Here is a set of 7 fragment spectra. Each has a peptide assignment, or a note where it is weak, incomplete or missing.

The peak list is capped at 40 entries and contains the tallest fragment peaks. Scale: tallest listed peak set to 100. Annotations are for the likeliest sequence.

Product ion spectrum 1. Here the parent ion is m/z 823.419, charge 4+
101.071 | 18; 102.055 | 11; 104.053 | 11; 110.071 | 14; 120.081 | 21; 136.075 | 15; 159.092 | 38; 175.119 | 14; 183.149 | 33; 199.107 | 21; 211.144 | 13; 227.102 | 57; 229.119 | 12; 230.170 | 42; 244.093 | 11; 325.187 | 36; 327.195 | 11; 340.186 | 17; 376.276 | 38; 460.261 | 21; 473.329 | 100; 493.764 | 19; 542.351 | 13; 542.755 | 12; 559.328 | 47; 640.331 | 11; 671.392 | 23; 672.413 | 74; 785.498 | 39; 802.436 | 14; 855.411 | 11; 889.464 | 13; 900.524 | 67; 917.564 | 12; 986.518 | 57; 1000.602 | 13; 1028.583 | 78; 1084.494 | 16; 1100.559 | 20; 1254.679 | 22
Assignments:
101.071 → Q immonium
102.055 → E immonium
104.053 → M immonium
159.092 → W immonium
183.149 → int. PI-CO
199.107 → int. PE-CO
211.144 → int. PI
227.102 → int. PE
229.119 → int. EV
230.170 → tag ion
244.093 → int. DQ
325.187 → int. PIN
340.186 → int. PEI
376.276 → y1
460.261 → b2
473.329 → y2
493.764 → y7-H3PO4 2+
542.351 → y3-H3PO4
542.755 → y7 2+
559.328 → b3
640.331 → y3
671.392 → y4-H3PO4
672.413 → b4
785.498 → b5
802.436 → y5-H3PO4
889.464 → y6-H3PO4
900.524 → b6
986.518 → y7-H3PO4
1028.583 → b7
1084.494 → y7
1100.559 → y8-H3PO4
1254.679 → b9
Best match: (+229.16)-TEVLLDQPEIWGSGQPINPSMES(+79.97)PK(+229.16), high

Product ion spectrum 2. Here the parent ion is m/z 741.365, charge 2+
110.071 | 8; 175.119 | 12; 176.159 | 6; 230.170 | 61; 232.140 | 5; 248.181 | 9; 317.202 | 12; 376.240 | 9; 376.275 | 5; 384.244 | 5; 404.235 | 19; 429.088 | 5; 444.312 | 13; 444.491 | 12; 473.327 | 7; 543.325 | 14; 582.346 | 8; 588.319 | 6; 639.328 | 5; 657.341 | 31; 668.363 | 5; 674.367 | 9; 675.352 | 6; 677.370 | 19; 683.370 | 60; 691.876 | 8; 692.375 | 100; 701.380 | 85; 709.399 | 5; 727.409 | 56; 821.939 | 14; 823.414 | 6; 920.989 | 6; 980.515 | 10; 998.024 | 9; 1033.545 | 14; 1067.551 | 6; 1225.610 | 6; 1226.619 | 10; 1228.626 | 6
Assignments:
175.119 → y1
230.170 → tag ion
232.140 → y2
317.202 → b1
376.240 → a2
404.235 → b2
543.325 → y5
588.319 → b4
657.341 → b5-H3PO4
692.375 → precursor-H3PO4 2+
709.399 → y7-H2O
727.409 → y7
980.515 → y10-H3PO4
1067.551 → y11-H3PO4
Best match: (+229.16)-SSPSS(+79.97)PSPTLGR, medium; alternatively (+229.16)-SSPSSPS(+79.97)PTLGR, very low

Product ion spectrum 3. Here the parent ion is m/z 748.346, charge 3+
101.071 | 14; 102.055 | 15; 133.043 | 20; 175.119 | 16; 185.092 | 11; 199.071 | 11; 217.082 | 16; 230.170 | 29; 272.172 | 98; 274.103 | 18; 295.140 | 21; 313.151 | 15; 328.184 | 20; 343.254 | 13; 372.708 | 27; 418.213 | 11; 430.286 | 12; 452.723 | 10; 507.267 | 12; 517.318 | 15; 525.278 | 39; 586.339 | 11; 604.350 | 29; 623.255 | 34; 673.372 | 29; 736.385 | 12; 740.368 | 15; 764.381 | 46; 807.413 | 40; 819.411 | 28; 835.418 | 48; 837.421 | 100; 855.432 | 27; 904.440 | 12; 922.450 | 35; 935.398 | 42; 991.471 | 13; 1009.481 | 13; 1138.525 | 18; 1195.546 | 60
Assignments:
101.071 → Q immonium
102.055 → E immonium
133.043 → C(cam) immonium
175.119 → y1
185.092 → int. PS
199.071 → int. SE-H2O
217.082 → int. SE
230.170 → tag ion
272.172 → y2
274.103 → int. SEG
295.140 → int. PSQ-H2O
313.151 → int. PSQ
343.254 → b1
430.286 → b2
517.318 → b3
525.278 → y5-H3PO4
586.339 → b4-H2O
604.350 → b4
623.255 → y5
736.385 → a5
740.368 → y7-H3PO4
764.381 → b5
835.418 → b6
837.421 → y8-H3PO4
904.440 → b7-H2O
922.450 → b7
935.398 → y8
991.471 → b8-H2O
1009.481 → b8
1138.525 → b9
1195.546 → b10
Best match: (+229.16)-LSSSC(+57.02)ASSEGLPSQPSS(+79.97)PR, fairly high; alternatively (+229.16)-LSSSC(+57.02)ASSEGLPSQPS(+79.97)SPR, very low

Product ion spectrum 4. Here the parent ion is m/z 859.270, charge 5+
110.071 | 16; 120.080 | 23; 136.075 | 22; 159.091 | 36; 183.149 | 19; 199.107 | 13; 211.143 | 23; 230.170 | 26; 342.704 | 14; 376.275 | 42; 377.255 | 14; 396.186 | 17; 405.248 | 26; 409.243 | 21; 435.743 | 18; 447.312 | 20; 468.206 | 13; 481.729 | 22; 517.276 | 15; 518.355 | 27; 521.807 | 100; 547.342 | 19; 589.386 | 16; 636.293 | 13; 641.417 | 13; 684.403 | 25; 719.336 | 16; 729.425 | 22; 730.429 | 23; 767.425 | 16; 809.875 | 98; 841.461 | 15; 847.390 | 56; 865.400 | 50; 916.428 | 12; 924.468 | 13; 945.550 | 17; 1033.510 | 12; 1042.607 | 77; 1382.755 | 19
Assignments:
183.149 → int. PL-CO
199.107 → int. PT
211.143 → int. PL
230.170 → tag ion
376.275 → y1
396.186 → int. PPSN
405.248 → int. PPPL
409.243 → int. PTPL
447.312 → y2
468.206 → b2
521.807 → y9 2+
589.386 → y4
636.293 → b4
719.336 → b5-H2O
767.425 → b6-H3PO4
847.390 → b6-H2O
865.400 → b6
945.550 → y8
1042.607 → y9
Best match: (+229.16)-AS(+79.97)PATQPPPLLPPSNPGPDATVVGSAPTPLLPPSATAAAK(+229.16), fairly high

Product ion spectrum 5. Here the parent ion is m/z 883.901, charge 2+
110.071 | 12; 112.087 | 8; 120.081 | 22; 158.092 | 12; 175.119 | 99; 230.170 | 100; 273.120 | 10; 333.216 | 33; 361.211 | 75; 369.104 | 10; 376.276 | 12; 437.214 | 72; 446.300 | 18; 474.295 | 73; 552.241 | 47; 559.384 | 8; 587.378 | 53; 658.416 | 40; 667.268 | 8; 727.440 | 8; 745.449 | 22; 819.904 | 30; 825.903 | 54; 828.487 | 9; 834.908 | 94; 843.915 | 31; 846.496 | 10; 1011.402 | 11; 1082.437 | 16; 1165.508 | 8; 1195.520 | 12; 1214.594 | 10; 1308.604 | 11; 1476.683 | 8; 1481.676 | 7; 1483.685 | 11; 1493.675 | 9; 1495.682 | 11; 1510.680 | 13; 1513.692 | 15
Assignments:
112.087 → R-NH3 immonium
120.081 → F immonium
158.092 → y1-NH3
175.119 → y1
230.170 → tag ion
273.120 → y2-NH3
333.216 → a1
361.211 → b1
437.214 → y3
446.300 → a2
474.295 → b2
552.241 → y4
559.384 → a3
587.378 → b3
658.416 → b4
667.268 → y5
727.440 → b5-H2O
745.449 → b5
828.487 → b6-H2O
834.908 → precursor-H3PO4 2+
846.496 → b6
1011.402 → y9-H3PO4
1082.437 → y10-H3PO4
1195.520 → y11-H3PO4
1308.604 → y12-H3PO4
Best match: (+229.16)-MLLASTSS(+79.97)DDFDR, medium; alternatively (+229.16)-MLLASTS(+79.97)SDDFDR, very low

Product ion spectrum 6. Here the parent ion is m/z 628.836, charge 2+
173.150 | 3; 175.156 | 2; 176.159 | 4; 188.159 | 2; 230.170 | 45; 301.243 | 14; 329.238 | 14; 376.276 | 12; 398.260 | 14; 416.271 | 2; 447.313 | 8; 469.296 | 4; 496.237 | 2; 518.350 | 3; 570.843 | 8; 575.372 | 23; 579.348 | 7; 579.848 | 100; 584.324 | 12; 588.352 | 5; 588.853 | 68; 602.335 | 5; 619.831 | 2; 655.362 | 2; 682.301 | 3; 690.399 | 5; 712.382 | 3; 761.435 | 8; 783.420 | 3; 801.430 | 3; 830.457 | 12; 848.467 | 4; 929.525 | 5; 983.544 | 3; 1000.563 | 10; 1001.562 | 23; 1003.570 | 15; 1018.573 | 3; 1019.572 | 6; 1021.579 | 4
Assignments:
230.170 → tag ion
301.243 → a1
329.238 → b1
376.276 → y1
398.260 → b2-H3PO4
447.313 → y2
469.296 → b3-H3PO4
496.237 → b2
518.350 → y3
575.372 → y4
579.848 → precursor-H3PO4 2+
584.324 → b4-H3PO4
619.831 → precursor-H2O 2+
682.301 → b4
690.399 → y5
712.382 → b6-H3PO4
761.435 → y6
783.420 → b7-H3PO4
830.457 → y7-H3PO4
Best match: (+229.16)-VS(+79.97)ADGAAK(+229.16), high

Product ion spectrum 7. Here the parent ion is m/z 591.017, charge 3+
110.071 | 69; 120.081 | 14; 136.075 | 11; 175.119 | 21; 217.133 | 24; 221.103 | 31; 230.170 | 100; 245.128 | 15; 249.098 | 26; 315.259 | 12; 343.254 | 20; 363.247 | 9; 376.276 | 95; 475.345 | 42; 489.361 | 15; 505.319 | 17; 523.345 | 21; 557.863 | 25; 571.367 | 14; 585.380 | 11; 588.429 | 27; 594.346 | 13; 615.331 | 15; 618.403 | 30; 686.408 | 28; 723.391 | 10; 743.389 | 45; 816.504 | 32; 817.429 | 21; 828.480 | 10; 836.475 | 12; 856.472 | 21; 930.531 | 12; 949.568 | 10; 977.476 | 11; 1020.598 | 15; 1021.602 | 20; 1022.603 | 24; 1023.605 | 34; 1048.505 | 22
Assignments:
230.170 → tag ion
376.276 → y1
505.319 → y2
615.331 → b3
618.403 → y3
743.389 → b4
816.504 → y5
828.480 → a5
856.472 → b5
Best match: (+229.16)-QQEQLVPTLEK(+229.16), high

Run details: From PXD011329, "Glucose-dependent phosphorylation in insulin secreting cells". This sample is of Rattus norvegicus origin. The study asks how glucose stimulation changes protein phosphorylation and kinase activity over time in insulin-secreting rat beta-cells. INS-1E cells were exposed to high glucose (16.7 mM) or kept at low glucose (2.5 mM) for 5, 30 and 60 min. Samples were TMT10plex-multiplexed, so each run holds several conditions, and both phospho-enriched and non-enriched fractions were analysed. RIPA lysis, TCEP reduction, iodoacetamide alkylation, methanol/chloroform precipitation, trypsin/LysC digestion, TMT10plex labelling and pooling, TiO2 phosphopeptide enrichment; nano RP-LC MS/MS on an LTQ Orbitrap Elite with C18 PepMap columns. Protease: trypsin. The instrument used was LTQ Orbitrap Elite.